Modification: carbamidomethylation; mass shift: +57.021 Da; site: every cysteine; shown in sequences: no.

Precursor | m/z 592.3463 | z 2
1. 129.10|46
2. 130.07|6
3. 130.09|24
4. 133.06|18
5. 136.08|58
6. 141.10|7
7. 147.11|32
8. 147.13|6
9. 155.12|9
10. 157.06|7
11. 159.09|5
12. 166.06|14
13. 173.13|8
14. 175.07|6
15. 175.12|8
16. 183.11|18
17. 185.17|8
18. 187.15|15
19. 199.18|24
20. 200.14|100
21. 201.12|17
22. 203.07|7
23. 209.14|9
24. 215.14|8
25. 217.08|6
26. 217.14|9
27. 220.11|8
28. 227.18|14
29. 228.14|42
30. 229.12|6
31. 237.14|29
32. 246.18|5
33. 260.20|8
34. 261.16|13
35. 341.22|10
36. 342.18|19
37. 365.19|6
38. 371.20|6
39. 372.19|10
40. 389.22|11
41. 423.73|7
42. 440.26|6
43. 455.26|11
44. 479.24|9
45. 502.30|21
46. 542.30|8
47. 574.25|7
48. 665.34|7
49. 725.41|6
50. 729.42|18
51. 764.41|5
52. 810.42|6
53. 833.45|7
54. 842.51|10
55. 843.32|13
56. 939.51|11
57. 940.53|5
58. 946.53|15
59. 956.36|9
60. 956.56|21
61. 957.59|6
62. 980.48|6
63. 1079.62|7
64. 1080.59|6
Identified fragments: 147.11: y1 +K; 261.16: y2 +N; 389.22: y3 +Q; 502.30: y4 +I; 729.42: y6 +NI; 842.51: y7 +I; 956.56: y8 +N; 228.14: b2 +NI; 342.18: b3 +N; 455.26: b4 +I; 129.10: y1-H2O; 130.09: y1-NH3; 371.20: y3-H2O; 372.19: y3-NH3; 200.14: a2; 341.22: internal INI
ID: NININIIQNK - very high, 99%
Theoretical neutral mass: 1182.6721 Da | Intensity explained: 44% | Precursor neutral mass: 1182.678 Da | Residues whose order the peaks leave open: N1-I2, N5-I6

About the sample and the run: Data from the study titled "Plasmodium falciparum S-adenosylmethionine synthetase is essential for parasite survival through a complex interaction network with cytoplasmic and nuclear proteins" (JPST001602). The study characterises S-adenosylmethionine synthetase (PfSAMS) of Plasmodium falciparum with a conditional knockdown and proximity-dependent biotin identification (BioID). Parasite lines expressing PfSAMS fused to GFP-BirA were biotin-labelled, and biotinylated proteins from schizonts or gametocytes were enriched on streptavidin and compared with controls to define the PfSAMS interaction network. Sample conditions: organism: Plasmodium falciparum; strain: NF54; extract: streptavidin pull-down of biotinylated proteins; method: nanoLC-MS/MS Orbitrap Exploris 480 DDA positive mode. Enzyme used for proteolysis: trypsin. Ion dissociation was performed by HCD.